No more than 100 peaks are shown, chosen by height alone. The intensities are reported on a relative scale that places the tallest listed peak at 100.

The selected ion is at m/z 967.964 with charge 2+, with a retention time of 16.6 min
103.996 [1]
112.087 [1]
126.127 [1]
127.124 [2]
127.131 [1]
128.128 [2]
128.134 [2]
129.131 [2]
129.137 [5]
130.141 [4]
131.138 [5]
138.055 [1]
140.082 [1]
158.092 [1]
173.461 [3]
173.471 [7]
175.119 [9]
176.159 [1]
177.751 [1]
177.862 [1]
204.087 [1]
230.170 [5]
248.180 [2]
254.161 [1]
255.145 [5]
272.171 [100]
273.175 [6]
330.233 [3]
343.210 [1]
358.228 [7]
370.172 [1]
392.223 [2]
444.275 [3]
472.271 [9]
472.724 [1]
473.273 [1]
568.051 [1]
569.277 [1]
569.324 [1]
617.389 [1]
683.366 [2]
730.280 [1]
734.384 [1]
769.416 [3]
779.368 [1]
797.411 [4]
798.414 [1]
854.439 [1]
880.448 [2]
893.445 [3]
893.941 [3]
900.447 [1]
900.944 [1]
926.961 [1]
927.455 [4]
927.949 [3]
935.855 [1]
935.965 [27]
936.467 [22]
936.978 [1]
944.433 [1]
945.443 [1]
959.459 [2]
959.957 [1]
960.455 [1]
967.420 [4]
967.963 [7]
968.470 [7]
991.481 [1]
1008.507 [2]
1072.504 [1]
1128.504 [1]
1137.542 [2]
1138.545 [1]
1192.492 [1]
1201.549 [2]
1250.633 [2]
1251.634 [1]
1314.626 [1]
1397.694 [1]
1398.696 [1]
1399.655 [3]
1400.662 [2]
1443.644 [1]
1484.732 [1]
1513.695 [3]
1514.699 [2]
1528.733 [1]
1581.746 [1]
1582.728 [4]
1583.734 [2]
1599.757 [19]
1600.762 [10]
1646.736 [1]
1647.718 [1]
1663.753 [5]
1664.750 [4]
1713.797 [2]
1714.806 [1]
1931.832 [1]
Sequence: [TMT6plex]-QNPNNM[Oxidation]QELFSDPR [near certain, 99%]
Elemental formula: C78[13C]4H128N23[15N]O28S
Calculated mass: 1933.9155 Da
Share of listed intensity explained: 84%
Species: Chaetomium thermophilum
Order not shown by the fragments: F10-D12
Annotation: y_1 175.119; y_2 272.171; y_6 734.384; y_8 991.481; b_1 358.228; b_2 472.271; b_3 569.324; b_4 683.366; b_5 797.411; b_7 1072.504; b_8 1201.549; b_9 1314.626; b_12 1663.753; y_1-NH3 158.092; y_2-H2O 254.161; y_2-NH3 255.145; y_3-NH3 370.172; y_12-CH4SO 1399.655; y_13-CH4SO 1513.695; b_6-CH4SO 880.448; b_7-CH4SO 1008.507; b_8-CH4SO 1137.542; b_9-CH4SO 1250.633; b_10-CH4SO 1397.694; b_11-CH4SO 1484.732; b_12-CH4SO 1599.757; b_12-NH3 1646.736; a_1 330.233; a_2 444.275; a_5 769.416; prec-CH4SO++ 935.965; prec-NH3++ 959.459; prec++ 967.963; internal-PNNM[Oxidation]QE 730.280; immonium R-NH3 112.087; tag ion 230.170; reporter 126.127; reporter 127.124; reporter 127.131; reporter 128.128; reporter 128.134; reporter 129.131; reporter 129.137; reporter 130.141; reporter 131.138; y_2 isotope 273.175; b_2 isotope 473.273; b_5 isotope 798.414; prec-CH4SO++ isotope 936.467; prec-NH3++ isotope 959.957; prec-NH3++ 2nd isotope 960.455; prec++ isotope 968.470; b_8-CH4SO isotope 1138.545; b_9-CH4SO isotope 1251.634; b_10-CH4SO isotope 1398.696; y_12-CH4SO isotope 1400.662; y_13-CH4SO isotope 1514.699; b_12-CH4SO isotope 1600.762; b_12 isotope 1664.750

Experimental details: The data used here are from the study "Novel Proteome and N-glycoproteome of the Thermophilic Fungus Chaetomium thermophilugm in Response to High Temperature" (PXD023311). Organism of origin: Thermochaetoides thermophila. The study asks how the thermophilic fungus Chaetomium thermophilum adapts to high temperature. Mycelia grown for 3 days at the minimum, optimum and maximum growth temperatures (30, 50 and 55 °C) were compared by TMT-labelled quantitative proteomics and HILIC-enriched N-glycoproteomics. Sample details: strain: CGMCC 3.17990; material: mycelium; medium: CCM medium; time: 3 days growth; temperature: 30, 50 and 55 °C mixed in one TMT set; fraction: 15. The enzyme used for digestion was trypsin. MS2 spectra: HCD, acquired on Q Exactive Plus.